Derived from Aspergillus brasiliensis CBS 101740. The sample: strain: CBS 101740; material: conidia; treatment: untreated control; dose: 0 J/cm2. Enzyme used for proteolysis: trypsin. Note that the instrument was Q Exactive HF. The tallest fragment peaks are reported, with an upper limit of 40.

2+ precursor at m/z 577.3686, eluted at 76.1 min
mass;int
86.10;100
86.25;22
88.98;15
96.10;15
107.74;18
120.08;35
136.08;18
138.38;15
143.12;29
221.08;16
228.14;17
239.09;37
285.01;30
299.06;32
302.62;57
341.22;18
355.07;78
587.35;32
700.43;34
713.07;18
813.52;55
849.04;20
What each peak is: [(86.10, "immonium L/I"), (143.12, "a2"), (228.14, "b3"), (341.22, "b4"), (587.35, "y5"), (700.43, "y6"), (813.52, "y7")]
Best hit: GLGILITLTPR
Probability: 90%
Mods: none | Calculated mass: 1152.7230 Da | Error: -0.3 ppm | Share of listed intensity explained: 40% | Bonds covered: 4 of 10 | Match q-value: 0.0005 | Protein's organism: Aspergillus brasiliensis | Order not shown by the fragments: G1-G3, T7-R11